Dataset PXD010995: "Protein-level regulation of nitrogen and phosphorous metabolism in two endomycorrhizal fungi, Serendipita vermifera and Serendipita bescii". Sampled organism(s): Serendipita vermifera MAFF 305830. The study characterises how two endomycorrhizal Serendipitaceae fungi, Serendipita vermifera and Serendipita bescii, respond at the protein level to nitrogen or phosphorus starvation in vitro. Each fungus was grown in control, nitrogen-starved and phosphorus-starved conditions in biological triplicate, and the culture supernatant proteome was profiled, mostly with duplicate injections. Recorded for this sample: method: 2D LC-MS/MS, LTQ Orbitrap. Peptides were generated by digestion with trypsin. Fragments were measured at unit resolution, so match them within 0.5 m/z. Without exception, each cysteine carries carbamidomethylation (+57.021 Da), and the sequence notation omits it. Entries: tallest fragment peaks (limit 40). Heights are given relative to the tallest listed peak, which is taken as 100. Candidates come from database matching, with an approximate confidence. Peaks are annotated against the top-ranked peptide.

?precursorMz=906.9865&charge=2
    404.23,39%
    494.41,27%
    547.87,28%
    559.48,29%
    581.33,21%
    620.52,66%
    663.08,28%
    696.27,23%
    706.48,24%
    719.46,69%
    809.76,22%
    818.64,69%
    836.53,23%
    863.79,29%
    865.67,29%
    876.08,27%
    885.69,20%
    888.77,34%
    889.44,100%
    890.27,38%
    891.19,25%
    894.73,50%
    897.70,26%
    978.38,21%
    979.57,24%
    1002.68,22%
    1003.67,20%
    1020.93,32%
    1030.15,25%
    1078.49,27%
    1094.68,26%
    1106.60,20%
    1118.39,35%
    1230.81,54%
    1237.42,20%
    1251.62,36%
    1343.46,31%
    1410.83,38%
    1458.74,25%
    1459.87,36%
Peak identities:
404.23: y4
620.52: y6
719.46: y7
818.64: y8
889.44: y9
1002.68: y10
1230.81: y12
1458.74: y14
1094.68: b11
890.27: y9 13C
Likeliest peptide: APSVDLNNLAVVSESLGK [confident]
Modified residues: none | Molecular formula: C78H133N21O28 | Monoisotopic mass: 1811.9629 Da | Error: -2.5 ppm | Share of listed intensity explained: 38% | Bond coverage: 8 of 17 | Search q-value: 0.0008 | Source protein: Fatty acid synthase subunit alpha (M408DRAFT_326101, A0A0C3BPJ7) | Species: Serendipita vermifera | Measured neutral mass: 1811.958 Da